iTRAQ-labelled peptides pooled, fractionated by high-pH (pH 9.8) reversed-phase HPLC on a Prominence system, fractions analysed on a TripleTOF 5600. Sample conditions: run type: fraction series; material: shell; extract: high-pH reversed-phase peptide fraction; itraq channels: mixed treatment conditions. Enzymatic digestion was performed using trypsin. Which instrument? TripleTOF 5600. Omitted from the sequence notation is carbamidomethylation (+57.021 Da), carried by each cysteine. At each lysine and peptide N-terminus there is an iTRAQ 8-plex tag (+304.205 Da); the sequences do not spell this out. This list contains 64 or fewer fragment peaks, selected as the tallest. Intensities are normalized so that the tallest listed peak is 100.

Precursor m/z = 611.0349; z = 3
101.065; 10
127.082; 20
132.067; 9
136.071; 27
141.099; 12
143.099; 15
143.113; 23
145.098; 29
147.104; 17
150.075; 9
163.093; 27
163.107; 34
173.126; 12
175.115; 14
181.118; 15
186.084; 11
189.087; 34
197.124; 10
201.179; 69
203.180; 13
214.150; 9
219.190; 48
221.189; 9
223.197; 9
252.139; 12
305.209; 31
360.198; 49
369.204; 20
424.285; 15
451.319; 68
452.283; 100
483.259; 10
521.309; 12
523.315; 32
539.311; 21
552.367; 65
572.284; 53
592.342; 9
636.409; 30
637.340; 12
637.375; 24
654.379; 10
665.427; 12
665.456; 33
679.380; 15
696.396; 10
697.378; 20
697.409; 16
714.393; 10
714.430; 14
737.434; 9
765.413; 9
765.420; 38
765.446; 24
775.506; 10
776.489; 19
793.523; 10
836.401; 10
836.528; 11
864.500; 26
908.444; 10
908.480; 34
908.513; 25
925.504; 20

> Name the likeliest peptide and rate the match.
#1 FANQVMTVGQK - 0.85
#2 something else - 0.15

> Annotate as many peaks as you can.
424.285	a(1)
451.319	y(1)
452.283	b(1)
523.315	b(2)
636.409	y(3)
765.420	b(4)
836.528	y(5)
864.500	b(5)

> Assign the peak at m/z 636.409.
The peak at m/z 636.409 is assigned to y(3), which represents the last 3 residues (GQK), charge 1+.

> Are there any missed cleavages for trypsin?
None present.

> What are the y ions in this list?
y1, y3 and y5.

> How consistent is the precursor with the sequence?
We calculate m/z 611.0167, so the error is +29.8 ppm.